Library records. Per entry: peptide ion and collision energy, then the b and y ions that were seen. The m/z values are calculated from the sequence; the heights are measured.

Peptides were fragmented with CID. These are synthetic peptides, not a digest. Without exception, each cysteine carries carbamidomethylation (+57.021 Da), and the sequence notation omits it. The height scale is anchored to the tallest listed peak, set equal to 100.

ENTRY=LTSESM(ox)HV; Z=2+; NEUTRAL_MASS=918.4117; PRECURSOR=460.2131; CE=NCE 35
{215.139, 35} "b2"
{255.145, 3} "y2"
{302.171, 1} "b3"
{353.147, 13} "y6^2"
{401.674, 10} "b7^2"
{402.181, 5} "y3"
{403.671, 19} "y7^2"
{431.214, 6} "b4"
{489.213, 13} "y4"
{618.255, 6} "y5"
{705.287, 100} "y6"
{806.335, 9} "y7"
$$$$

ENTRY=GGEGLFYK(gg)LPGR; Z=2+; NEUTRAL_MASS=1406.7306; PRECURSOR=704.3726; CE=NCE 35
{232.140, 2} "y2"
{244.093, 5} "b3"
{301.114, 4} "b4"
{329.193, 92} "y3"
{414.198, 9} "b5"
{424.243, 7} "y6^2"
{442.277, 70} "y4"
{483.738, 2} "b8^2"
{497.777, 5} "y7^2"
{540.280, 3} "b9^2"
{554.319, 7} "y8^2"
{561.267, 16} "b6"
{582.830, 18} "y9^2"
{588.806, 4} "b10^2"
{617.317, 32} "b11^2"
{647.351, 39} "y10^2"
{675.862, 23} "y11^2"
{684.415, 64} "y5"
{724.330, 12} "b7"
{847.478, 90} "y6"
{966.468, 56} "b8"
{994.547, 79} "y7"
{1079.552, 100} "b9"
{1107.631, 5} "y8"
{1164.652, 5} "y9"
{1176.605, 4} "b10"
{1233.626, 6} "b11"
$$$$

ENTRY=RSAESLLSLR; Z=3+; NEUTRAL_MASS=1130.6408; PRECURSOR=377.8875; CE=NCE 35
{158.092, 5} "b3^2"
{175.119, 28} "y1"
{244.663, 45} "y4^2"
{266.130, 5} "b5^2"
{288.203, 11} "y2"
{301.205, 12} "y5^2"
{315.178, 3} "b3"
{322.672, 40} "b6^2"
{344.721, 14} "y6^2"
{422.730, 12} "b8^2"
{444.220, 9} "b4"
{479.272, 2} "b9^2"
{488.319, 100} "y4"
{531.252, 37} "b5"
{601.403, 2} "y5"
{644.336, 63} "b6"
$$$$

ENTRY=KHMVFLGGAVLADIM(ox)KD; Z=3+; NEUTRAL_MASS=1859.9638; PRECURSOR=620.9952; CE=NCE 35
{248.639, 2} "b4^2"
{261.633, 2} "y4^2"
{262.140, 11} "y2"
{266.161, 2} "b2"
{378.715, 9} "b6^2"
{397.202, 2} "b3"
{407.226, 5} "b7^2"
{409.175, 9} "y3"
{411.207, 12} "y7^2"
{435.736, 16} "b8^2"
{460.742, 12} "y8^2"
{471.255, 23} "b9^2"
{496.270, 7} "b4"
{520.789, 99} "b10^2"
{522.259, 40} "y4"
{553.282, 9} "y11^2"
{577.331, 100} "b11^2"
{609.824, 17} "y12^2"
{612.850, 62} "b12^2"
{637.286, 35} "y5"
{643.338, 4} "b5"
{670.363, 17} "b13^2"
{683.358, 5} "y13^2"
{708.323, 61} "y6"
{726.905, 27} "b14^2"
{732.892, 3} "y14^2"
{756.423, 22} "b6"
{798.412, 5} "y15^2"
{800.423, 93} "b15^2"
{813.444, 7} "b7"
{821.407, 52} "y7"
{864.470, 39} "b16^2"
{866.942, 13} "y16^2"
{870.465, 7} "b8"
{920.476, 7} "y8"
{941.503, 14} "b9"
{991.513, 1} "y9"
{1040.571, 10} "b10"
$$$$

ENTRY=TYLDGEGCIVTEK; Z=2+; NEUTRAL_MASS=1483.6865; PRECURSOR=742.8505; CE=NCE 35
{265.118, 37} "b2"
{276.155, 5} "y2"
{377.203, 58} "y3"
{378.202, 23} "b3"
{476.271, 30} "y4"
{493.229, 29} "b4"
{496.740, 1} "y9^2"
{550.251, 5} "b5"
{589.356, 12} "y5"
{610.795, 96} "y11^2"
{679.293, 33} "b6"
{692.327, 9} "y12^2"
{749.386, 7} "y6"
{806.408, 100} "y7"
{896.345, 5} "b8"
{935.450, 21} "y8"
{992.472, 81} "y9"
{1009.430, 17} "b9"
{1107.499, 97} "y10"
{1108.498, 84} "b10"
{1209.546, 7} "b11"
{1220.583, 69} "y11"
{1338.588, 9} "b12"
$$$$

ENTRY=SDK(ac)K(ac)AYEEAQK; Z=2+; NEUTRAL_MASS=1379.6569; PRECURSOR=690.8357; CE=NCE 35
{275.171, 7} "y2"
{302.650, 2} "y5^2"
{307.661, 19} "b5^2"
{346.208, 11} "y3"
{373.172, 3} "b3"
{384.182, 24} "y6^2"
{389.193, 3} "b6^2"
{419.701, 1} "y7^2"
{453.714, 3} "b7^2"
{475.251, 29} "y4"
{504.753, 8} "y8^2"
{518.235, 4} "b8^2"
{543.277, 74} "b4"
{553.754, 5} "b9^2"
{589.806, 4} "y9^2"
{604.294, 23} "y5"
{614.314, 19} "b5"
{617.783, 9} "b10^2"
{647.320, 6} "y10^2"
{767.357, 41} "y6"
{777.378, 18} "b6"
{838.394, 100} "y7"
{906.420, 17} "b7"
{1008.500, 7} "y8"
{1035.463, 9} "b8"
{1106.500, 17} "b9"
{1234.559, 18} "b10"
$$$$

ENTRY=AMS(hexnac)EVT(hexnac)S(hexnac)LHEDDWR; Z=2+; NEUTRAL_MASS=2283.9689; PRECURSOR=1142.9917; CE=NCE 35
{361.198, 4} "y2"
{857.354, 2} "y6"
{1041.953, 100} "y12^2"
{1315.546, 2} "b7"
$$$$

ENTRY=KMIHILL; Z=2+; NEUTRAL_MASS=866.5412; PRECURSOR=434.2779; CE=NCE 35
{132.102, 2} "y1"
{245.186, 18} "y2"
{312.189, 14} "b5^2"
{358.270, 2} "y3"
{368.731, 100} "b6^2"
{373.227, 5} "b3"
{495.329, 9} "y4"
{510.286, 16} "b4"
{608.413, 7} "y5"
{623.370, 40} "b5"
{736.454, 10} "b6"
{739.453, 8} "y6"
$$$$

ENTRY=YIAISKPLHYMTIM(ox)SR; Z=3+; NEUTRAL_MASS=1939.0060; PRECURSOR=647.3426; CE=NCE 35
{277.155, 8} "b2"
{348.192, 8} "b3"
{461.276, 2} "b4"
{512.303, 4} "b9^2"
{522.270, 2} "y4"
{527.744, 1} "y8^2"
{593.835, 6} "b10^2"
{623.318, 6} "y5"
{632.812, 7} "y10^2"
{696.860, 6} "y11^2"
{709.879, 1} "b12^2"
{740.376, 33} "y12^2"
{754.359, 8} "y6"
{796.918, 19} "y13^2"
{832.437, 100} "y14^2"
{888.979, 2} "y15^2"
{917.422, 8} "y7"
{1023.599, 1} "b9"
{1264.618, 2} "y10"
$$$$

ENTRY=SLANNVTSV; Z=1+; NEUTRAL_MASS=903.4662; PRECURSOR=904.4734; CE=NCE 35
{306.166, 2} "y3"
{386.203, 2} "b4"
{405.234, 2} "y4"
{500.246, 15} "b5"
{519.277, 17} "y5"
{599.315, 100} "b6"
{633.320, 12} "y6"
{700.362, 48} "b7"
{704.357, 26} "y7"
{787.394, 55} "b8"
$$$$